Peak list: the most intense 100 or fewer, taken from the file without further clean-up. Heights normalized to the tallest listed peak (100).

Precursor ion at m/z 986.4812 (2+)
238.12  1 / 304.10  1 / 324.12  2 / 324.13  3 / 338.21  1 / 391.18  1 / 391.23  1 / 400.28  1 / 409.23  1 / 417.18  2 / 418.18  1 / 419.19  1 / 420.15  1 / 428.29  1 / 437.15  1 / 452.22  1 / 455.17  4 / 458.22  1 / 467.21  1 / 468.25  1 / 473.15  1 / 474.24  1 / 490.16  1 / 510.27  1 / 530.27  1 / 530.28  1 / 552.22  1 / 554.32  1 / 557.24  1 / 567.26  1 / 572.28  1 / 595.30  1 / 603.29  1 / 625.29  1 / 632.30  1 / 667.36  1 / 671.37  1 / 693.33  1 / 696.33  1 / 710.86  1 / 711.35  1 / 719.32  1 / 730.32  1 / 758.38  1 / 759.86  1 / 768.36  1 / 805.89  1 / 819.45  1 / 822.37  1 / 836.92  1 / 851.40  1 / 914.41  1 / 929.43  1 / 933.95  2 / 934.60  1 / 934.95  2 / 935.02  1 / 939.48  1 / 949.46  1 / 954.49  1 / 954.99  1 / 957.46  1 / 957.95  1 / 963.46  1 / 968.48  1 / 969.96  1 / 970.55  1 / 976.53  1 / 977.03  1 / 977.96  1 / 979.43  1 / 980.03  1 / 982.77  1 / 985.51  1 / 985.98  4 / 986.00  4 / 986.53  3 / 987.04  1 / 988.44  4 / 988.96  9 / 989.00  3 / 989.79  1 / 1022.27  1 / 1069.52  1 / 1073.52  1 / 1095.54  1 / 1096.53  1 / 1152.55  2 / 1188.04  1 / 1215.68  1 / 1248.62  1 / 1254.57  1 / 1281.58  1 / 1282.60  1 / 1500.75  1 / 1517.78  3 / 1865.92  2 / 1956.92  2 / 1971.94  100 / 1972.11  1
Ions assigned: y3 = 409.23, y4 = 510.27, y5 = 625.29, y9 = 1073.52, y12²⁺ = 710.86, y13 = 1517.78, b2 = 324.13, b3 = 455.17, b4 = 552.22, b9²⁺ = 567.26, y13-NH3 = 1500.75, b3-H2O = 437.15, precursor-NH3²⁺ = 977.96, precursor = 1971.94
Assignment: (cam)-HEMPPHIYAITDTAYR
ID confidence: 25%
Competing matches: H(cam)EMPPHIYAITDTAYR 10%

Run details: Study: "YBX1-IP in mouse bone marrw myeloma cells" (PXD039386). Sample: Mus musculus. Proteins interacting with YBX1 were immunoprecipitated from total lysate of mouse bone marrow myeloma cells using a YBX1 antibody and identified by mass spectrometry. Conditions of this sample: material: bone marrow myeloma cells; treatment: immunoprecipitation with anti-YBX1 antibody; extract: YBX1 immunoprecipitate, in-gel trypsin digest. The proteins had been digested by trypsin. Fragmentation by CID; spectra measured on Q Exactive HF.